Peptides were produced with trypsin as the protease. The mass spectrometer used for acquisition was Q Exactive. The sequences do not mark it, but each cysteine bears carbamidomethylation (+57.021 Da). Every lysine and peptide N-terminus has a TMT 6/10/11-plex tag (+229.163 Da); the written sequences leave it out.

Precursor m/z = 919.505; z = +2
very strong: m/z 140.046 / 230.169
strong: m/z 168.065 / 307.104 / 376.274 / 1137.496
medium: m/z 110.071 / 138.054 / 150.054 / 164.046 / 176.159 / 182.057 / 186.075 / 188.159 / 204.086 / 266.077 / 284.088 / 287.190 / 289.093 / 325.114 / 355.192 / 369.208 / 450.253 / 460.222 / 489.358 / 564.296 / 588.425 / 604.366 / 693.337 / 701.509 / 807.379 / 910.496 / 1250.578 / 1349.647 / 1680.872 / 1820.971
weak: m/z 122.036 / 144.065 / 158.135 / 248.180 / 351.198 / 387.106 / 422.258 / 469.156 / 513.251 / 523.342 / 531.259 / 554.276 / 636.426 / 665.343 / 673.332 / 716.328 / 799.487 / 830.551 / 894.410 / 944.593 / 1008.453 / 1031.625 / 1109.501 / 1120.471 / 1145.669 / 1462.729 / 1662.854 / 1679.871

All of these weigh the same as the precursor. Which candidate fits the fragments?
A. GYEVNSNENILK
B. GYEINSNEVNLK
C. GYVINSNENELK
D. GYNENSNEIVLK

D. Matched fragment ions of the b and y series: 6 for A, 6 for B, 6 for C and 19 for D.

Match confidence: 99%
Identified fragments:
230.169 → whole tag
287.190 → b1
376.274 → y1
422.258 → a2
450.253 → b2
489.358 → y2
564.296 → b3
588.425 → y3
665.343 → a4
693.337 → b4
701.509 → y4
807.379 → b5
830.551 → y5
894.410 → b6
910.496 → parent-H2O 2+
944.593 → y6
1008.453 → b7
1031.625 → y7
1109.501 → a8
1120.471 → b8-NH3
1137.496 → b8
1145.669 → y8
1250.578 → b9
1349.647 → b10
1462.729 → b11